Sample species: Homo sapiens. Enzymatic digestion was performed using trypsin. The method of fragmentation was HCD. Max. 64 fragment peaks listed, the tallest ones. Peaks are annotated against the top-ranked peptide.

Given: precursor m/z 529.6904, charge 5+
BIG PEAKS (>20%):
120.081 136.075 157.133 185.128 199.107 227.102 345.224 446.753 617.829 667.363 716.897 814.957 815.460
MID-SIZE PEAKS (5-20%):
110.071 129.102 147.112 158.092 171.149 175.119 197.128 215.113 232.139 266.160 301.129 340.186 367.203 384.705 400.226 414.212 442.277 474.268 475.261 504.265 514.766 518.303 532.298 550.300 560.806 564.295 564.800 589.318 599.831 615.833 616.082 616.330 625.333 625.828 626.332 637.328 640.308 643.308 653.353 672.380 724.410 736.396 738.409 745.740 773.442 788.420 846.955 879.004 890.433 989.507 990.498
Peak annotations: 175.12 [y(1) +R] | 232.14 [y(2) +G] | 345.22 [y(3) +I] | 474.27 [y(4) +E] | 637.33 [y(5) +Y] | 736.40 [y(6) +V] | 446.75 [y(7)^2 +R] | 504.27 [y(8)^2 +D] | 560.81 [y(9)^2 +I] | 589.32 [y(10)^2 +G] | 617.83 [y(11)^2 +G] | 667.36 [y(12)^2 +V] | 716.90 [y(13)^2 +V] | 773.44 [y(14)^2 +L] | 846.96 [y(15)^2 +M(ox)] | 653.35 [y(17)^3 +HK] | 788.42 [y(20)^3 +ELY] | 185.13 [b(2) +IA] | 158.09 [y(1)-NH3] | 215.11 [y(2)-NH3] | 989.51 [y(8)-H2O] | 990.50 [y(8)-NH3] | 814.96 [y(15)-CH4SO^2] | 157.13 [a(2)] | 199.11 [int PE-CO] | 227.10 [int PE] | 266.16 [int HK] | 301.13 [int YH] | 340.19 [int PEL] | 414.21 [int LYH] | 640.31 [int PELYH] | 110.07 [immonium H] | 136.08 [immonium Y] | 815.46 [y(15)-CH4SO^2 13C]
Suggested sequence: IAPELYHKM(ox)LVVGGIDRVYEIGR [99%]
Modified residues: oxidation on M9
Theoretical neutral mass: 2643.4207 Da
Share of listed intensity explained: 71%
Bond coverage: 18 of 22
Source protein: Lysine--tRNA ligase (KARS1, Q15046)
Protein positions: 298-320
Organism: Homo sapiens
Measured neutral mass: 2643.416 Da